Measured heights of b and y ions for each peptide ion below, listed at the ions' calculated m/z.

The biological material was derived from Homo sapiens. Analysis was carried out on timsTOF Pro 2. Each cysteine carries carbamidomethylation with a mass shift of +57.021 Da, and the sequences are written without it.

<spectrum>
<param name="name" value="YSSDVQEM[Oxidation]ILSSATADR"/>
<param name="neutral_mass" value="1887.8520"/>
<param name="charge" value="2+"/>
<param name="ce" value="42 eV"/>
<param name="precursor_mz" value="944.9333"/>
<mzs>453.162 620.300 707.332 820.416 956.367 1209.578</mzs>
<intensities>612 788 999 915 612 992</intensities>
<ion>"b4" "y6" "y7" "y8" "b8" "y11"</ion>
</spectrum>

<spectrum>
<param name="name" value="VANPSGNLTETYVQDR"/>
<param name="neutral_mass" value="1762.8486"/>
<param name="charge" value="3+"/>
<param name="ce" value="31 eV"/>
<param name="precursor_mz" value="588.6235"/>
<mzs>259.140 285.156 290.146 340.672 382.208 391.196 418.204 455.717 469.241 517.273 526.262 640.305 648.315 680.336 691.831 740.357 753.389 781.384 797.379 854.437 910.427 983.479 1011.474 1084.527 1124.558 1238.601 1247.590 1295.623 1382.655</mzs>
<intensities>31 166 132 109 34 140 472 106 185 715 90 504 67 687 107 182 378 999 73 116 422 60 128 97 49 127 50 58 45</intensities>
<ion>"y4²⁺" "b3" "y2" "y5²⁺" "b4" "y6²⁺" "y3" "y7²⁺" "b5" "y4" "b6" "b7" "y11²⁺" "y5" "y12²⁺" "y13²⁺" "b8" "y6" "y14²⁺" "b9" "y7" "b10" "y8" "b11" "y9" "y10" "b12" "y11" "y12"</ion>
</spectrum>

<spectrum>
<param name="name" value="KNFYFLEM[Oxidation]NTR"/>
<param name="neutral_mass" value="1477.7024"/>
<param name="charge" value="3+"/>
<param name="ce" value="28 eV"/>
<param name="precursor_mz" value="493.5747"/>
<mzs>243.145 269.126 276.167 390.189 390.210 390.214 407.218 537.245 553.277 602.279 666.288 700.345 779.372 813.429 926.440 942.472 1089.503</mzs>
<intensities>148 39 153 175 527 391 267 400 697 47 876 999 250 295 139 90 18</intensities>
<ion>"b2" "y4²⁺" "y2" "y6²⁺" "y3" "b3" "b6²⁺" "y4" "b4" "b9²⁺" "y5" "b5" "y6" "b6" "y7" "b7" "y8"</ion>
</spectrum>

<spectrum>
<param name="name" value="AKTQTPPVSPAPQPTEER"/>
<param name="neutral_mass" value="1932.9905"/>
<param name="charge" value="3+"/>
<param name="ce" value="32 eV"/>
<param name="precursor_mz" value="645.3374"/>
<mzs>428.712 464.230 530.293 631.305 823.467 856.416 910.499 927.453 1024.506 1078.589</mzs>
<intensities>999 947 693 728 341 525 485 508 491 531</intensities>
<ion>"y7²⁺" "y8²⁺" "b5" "y5" "b8" "y7" "b9" "y8" "y9" "b11"</ion>
</spectrum>

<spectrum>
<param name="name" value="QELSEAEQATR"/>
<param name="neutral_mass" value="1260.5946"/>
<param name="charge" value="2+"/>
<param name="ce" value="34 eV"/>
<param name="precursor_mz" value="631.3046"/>
<mzs>258.108 587.267 604.305 675.342 804.385 891.417 986.443 1004.501</mzs>
<intensities>871 738 488 999 405 522 627 549</intensities>
<ion>"b2" "b5" "y5" "y6" "y7" "y8" "b9" "y9"</ion>
</spectrum>

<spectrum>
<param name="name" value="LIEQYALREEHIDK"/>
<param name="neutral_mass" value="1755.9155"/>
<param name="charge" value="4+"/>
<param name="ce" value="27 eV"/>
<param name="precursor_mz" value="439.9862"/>
<mzs>256.645 463.738 484.277 512.283 520.280 555.799 623.327 637.330 701.360 718.377 765.881 926.469</mzs>
<intensities>999 887 720 411 872 735 745 817 786 431 756 573</intensities>
<ion>"y4²⁺" "y7²⁺" "b4" "y4" "y8²⁺" "y9²⁺" "b10²⁺" "y10²⁺" "y11²⁺" "b6" "y12²⁺" "y7"</ion>
</spectrum>

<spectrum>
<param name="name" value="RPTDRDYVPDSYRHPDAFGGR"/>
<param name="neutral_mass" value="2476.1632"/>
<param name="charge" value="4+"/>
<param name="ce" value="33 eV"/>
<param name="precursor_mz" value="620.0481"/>
<mzs>360.177 371.186 470.236 507.267 588.289 608.291 622.294 626.337 631.805 651.807 719.347 733.339 737.845 741.364 787.379 856.406 868.911 926.424 1302.607</mzs>
<intensities>346 733 464 778 608 480 269 327 999 506 563 327 381 234 388 359 532 602 208</intensities>
<ion>"y7²⁺" "b6²⁺" "b4" "y5" "y10²⁺" "b10²⁺" "y6" "b5" "y11²⁺" "b11²⁺" "y7" "b12²⁺" "y13²⁺" "b6" "y14²⁺" "y8" "y15²⁺" "y16²⁺" "b11"</ion>
</spectrum>

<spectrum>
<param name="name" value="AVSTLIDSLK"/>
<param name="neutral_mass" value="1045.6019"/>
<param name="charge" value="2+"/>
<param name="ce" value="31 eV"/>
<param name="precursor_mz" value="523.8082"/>
<mzs>260.197 462.256 472.277 575.340 688.424 787.420 789.472 876.504</mzs>
<intensities>478 276 447 226 450 251 285 999</intensities>
<ion>"y2" "y4" "b5" "y5" "y6" "b8" "y7" "y8"</ion>
</spectrum>

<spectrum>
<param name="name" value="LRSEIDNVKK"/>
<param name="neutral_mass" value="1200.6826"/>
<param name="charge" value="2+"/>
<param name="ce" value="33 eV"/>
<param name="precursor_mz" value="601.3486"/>
<mzs>275.208 486.267 599.351 714.378 828.421 927.489 1055.584</mzs>
<intensities>673 285 489 846 392 999 591</intensities>
<ion>"y2" "b4" "b5" "b6" "b7" "b8" "b9"</ion>
</spectrum>

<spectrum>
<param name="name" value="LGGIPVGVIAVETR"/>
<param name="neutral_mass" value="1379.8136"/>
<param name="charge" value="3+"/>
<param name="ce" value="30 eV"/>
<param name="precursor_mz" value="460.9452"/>
<mzs>276.167 341.218 405.209 438.271 504.278 537.340 575.315 594.361 688.399 693.429 787.467 844.489 943.557 1040.610</mzs>
<intensities>390 226 310 270 330 340 284 174 999 270 214 316 138 232</intensities>
<ion>"y2" "b4" "y3" "b5" "y4" "b6" "y5" "b7" "y6" "b8" "y7" "y8" "y9" "y10"</ion>
</spectrum>